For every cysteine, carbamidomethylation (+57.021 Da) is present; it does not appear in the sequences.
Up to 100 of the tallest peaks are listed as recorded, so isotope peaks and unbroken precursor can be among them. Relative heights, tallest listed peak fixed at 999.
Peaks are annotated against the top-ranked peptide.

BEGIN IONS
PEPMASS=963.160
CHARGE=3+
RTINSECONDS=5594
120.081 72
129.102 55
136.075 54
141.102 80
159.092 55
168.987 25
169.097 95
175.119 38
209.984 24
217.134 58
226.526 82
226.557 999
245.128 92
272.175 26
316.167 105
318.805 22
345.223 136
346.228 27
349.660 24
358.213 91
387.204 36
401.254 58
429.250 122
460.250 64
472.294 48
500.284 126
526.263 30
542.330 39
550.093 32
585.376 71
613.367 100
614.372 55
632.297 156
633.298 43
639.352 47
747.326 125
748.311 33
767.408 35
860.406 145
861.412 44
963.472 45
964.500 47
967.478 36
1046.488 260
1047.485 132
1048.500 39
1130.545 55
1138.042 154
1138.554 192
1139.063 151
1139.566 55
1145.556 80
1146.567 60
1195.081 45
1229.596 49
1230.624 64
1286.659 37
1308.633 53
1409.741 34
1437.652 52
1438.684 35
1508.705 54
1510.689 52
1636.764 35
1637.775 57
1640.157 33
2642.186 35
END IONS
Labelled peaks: y1 175.119 | y3 345.223 | y4 460.250 | y6 632.297 | y7 747.326 | y8 860.406 | y9 1046.488 | y10 1145.556 | y11 1308.633 | y12 1437.652 | y13 1508.705 | y14 1636.764 | y20(2+) 1138.042 | y23(2+) 1286.659 | b2 169.097 | b3 316.167 | b4 429.250 | b5 500.284 | b6 613.367 | a2 141.102 | a4 401.254 | a5 472.294 | a6 585.376 | int(PF-CO) 217.134 | int(PF) 245.128 | int(PFL) 358.213 | int(PQGDK) 526.263 | int(PFLAL) 542.330 | Imm-F 120.081 | Imm-Y 136.075 | Imm-W 159.092 | y3 isotope 346.228 | b6 isotope 614.372 | y6 isotope 633.298 | y8 isotope 861.412 | y9 isotope 1047.485 | y10 isotope 1146.567 | y14 isotope 1637.775
Sequences that fit:
1) APFLALPQGDKIQAEYVWIDGDDGLR (0.99)
Formula: C132H199N33O40; Explained intensity: 56%; From protein: Glutamine synthetase (FOMPIDRAFT_1022323, S8G067); Position in protein: 9-34; Neutral mass: 2886.458 Da; Termini: one end was not made by the enzyme; Stretches of unproven order: A1-P2, P7-I12, G21-D22, G24-L25

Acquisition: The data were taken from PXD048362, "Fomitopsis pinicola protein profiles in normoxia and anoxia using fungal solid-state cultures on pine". Source organism: Fomitopsis pinicola. Proteolysis was carried out with trypsin. Measured on Orbitrap Exploris 480.